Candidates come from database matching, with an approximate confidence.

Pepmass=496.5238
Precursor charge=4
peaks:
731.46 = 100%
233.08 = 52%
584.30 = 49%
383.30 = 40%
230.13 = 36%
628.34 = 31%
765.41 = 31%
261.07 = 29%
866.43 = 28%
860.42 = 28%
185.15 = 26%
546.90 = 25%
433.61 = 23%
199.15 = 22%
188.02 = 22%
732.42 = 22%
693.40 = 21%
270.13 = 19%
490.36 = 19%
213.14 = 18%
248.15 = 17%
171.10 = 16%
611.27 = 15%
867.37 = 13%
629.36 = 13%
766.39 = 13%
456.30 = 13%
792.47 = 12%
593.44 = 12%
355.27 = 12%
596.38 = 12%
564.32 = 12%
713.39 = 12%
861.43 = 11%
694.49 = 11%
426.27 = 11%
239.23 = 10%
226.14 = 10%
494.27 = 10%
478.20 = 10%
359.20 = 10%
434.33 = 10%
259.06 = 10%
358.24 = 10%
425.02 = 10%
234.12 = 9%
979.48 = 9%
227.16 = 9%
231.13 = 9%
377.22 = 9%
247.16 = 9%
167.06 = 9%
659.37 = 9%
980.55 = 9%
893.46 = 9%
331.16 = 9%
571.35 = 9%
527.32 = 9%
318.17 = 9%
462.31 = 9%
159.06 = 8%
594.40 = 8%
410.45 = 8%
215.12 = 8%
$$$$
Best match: GLQK(+8)EEVVLLTHGDSVDK(+8)
ID confidence: high, 99%
Could also be: none close
Modifications: a heavy SILAC label on K4 and a heavy SILAC label on K18
Calculated mass: 1982.0655 Da
Precursor mass error: +0.3 ppm
Intensity explained: 35%
Organism: Homo sapiens
Precursor neutral mass: 1982.066 Da
Order taken from the database: G1-L2, Q3-E5, D17-K18
Assignments: y2 270.13, y3^2 185.15, y4 456.30, y5 571.35, y6 628.34, y7 765.41, y7^2 383.30, y8 866.43, y9 979.48, y9^2 490.36, y10^2 546.90, y11^2 596.38, b2 171.10, b5 564.32, b6 693.40, b7 792.47, y6-17 611.27, y6 iso1 629.36, b6 iso1 694.49, y7 iso1 766.39, y8 iso1 867.37

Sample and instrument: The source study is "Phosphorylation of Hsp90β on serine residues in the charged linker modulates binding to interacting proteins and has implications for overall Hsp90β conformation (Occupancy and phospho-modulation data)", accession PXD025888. Organism(s): Homo sapiens. MS/MS acquired on Orbitrap Fusion. Fragment m/z values are accurate only to about 0.5.